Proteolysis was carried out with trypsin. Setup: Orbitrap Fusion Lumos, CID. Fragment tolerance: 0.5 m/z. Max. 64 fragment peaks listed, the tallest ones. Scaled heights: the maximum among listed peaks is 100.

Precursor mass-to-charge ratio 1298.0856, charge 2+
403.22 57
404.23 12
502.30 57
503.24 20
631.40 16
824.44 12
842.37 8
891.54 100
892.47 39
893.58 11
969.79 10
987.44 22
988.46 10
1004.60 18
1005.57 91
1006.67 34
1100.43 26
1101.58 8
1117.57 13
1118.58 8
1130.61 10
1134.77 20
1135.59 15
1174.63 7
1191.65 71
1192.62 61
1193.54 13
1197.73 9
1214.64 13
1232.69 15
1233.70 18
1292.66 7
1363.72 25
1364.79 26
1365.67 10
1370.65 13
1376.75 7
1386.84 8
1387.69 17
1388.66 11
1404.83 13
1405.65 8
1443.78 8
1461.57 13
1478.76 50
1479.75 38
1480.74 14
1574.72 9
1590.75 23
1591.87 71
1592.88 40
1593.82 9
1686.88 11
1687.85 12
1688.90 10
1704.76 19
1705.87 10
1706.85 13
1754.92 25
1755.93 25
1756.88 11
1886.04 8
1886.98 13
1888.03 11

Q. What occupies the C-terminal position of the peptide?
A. Arginine, R.

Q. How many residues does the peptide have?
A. Residue count: 22.

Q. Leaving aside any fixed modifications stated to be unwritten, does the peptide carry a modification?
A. No, none to report.

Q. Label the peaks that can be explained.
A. 403.22 (y3 +PMR), 502.30 (y4 +V), 631.40 (y5 +E), 891.54 (y7 +PY), 1005.57 (y8 +N), 1134.77 (y9 +E), 1191.65 (y10 +G), 1292.66 (y11 +T), 1363.72 (y12 +A), 1478.76 (y13 +D), 1591.87 (y14 +L), 1754.92 (y15 +Y), 1886.04 (y16 +M), 1004.60 (b8), 1117.57 (b9 +L), 1232.69 (b10 +D), 1404.83 (b12 +AT), 1590.75 (b14 +GE), 1704.76 (b15 +N), 1174.63 (y10-NH3), 1574.72 (y14-NH3), 824.44 (b7-NH3), 987.44 (b8-NH3), 1100.43 (b9-NH3), 1214.64 (b10-H2O), 1387.69 (b12-NH3), 1443.78 (b13-H2O), 1686.88 (b15-H2O), 1376.75 (a12), 404.23 (y3 M+1), 503.24 (y4 M+1), 892.47 (y7 M+1), 988.46 (b8-NH3 M+1), 1006.67 (y8 M+1), 1101.58 (b9-NH3 M+1), 1118.58 (b9 M+1), 1135.59 (y9 M+1), 1192.62 (y10 M+1), 1364.79 (y12 M+1), 1388.66 (b12-NH3 M+1), 1405.65 (b12 M+1), 1479.75 (y13 M+1), 1592.88 (y14 M+1), 1687.85 (b15-H2O M+1), 1705.87 (b15 M+1), 1755.93 (y15 M+1)

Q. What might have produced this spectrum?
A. YGNLFDMYLDATGENPYEVPMR
P(correct): 99%
Alternatives: none in contention

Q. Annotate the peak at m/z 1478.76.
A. m/z 1478.76 represents y13, namely the last 13 residues (DATGENPYEVPMR), charge 1+.